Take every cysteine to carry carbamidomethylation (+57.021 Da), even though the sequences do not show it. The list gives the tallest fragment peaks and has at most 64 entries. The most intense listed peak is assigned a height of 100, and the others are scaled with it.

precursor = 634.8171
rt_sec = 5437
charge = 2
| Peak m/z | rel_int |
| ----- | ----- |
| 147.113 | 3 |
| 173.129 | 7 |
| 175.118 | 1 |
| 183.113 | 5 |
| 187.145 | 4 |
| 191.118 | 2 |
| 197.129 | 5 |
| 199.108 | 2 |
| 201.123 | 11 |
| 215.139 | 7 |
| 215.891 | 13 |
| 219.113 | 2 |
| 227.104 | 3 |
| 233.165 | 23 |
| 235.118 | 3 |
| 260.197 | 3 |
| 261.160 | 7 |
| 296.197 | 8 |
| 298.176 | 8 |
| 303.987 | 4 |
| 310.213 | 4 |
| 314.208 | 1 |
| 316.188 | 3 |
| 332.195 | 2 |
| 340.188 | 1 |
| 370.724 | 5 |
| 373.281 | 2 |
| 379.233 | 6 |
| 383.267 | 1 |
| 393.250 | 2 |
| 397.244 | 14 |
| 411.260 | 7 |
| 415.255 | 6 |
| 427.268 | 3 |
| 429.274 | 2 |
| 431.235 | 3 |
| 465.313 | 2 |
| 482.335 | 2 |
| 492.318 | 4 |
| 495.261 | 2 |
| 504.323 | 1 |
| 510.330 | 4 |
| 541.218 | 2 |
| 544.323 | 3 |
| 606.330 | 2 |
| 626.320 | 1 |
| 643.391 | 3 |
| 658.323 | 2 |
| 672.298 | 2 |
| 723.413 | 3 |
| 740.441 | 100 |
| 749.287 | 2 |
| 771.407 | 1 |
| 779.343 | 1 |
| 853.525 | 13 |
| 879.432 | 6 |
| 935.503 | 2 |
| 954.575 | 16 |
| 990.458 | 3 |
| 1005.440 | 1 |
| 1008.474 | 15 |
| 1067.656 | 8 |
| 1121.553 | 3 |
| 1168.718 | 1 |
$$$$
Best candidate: FLEDEMMLLK, almost certain, 99%
Elemental formula: C57H93N11O17S2 | Monoisotopic mass: 1267.6192 Da | Precursor mass error: +0.3 ppm | Share of listed intensity explained: 17% | Backbone bonds with an ion: 7 of 9 | Source protein: Ferritin (LOC107132075, A0ABI0NQL6) | Protein positions: 191-200 | Protein's organism: Bos taurus | Neutral mass: 1267.620 Da
Fragment assignments: 147.113 y1+, 233.165 a2+, 260.197 y2+, 261.160 b2+, 373.281 y3+, 504.323 y4+, 879.432 y7+, 990.458 y8-H2O+, 1008.474 y8+, 1121.553 y9+

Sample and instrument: Source organism: Bos taurus. Recorded for this sample: material: testes parenchyma. The peptides come from proteins digested with trypsin. The mass spectrometer used was Q Exactive, with HCD as the fragmentation method.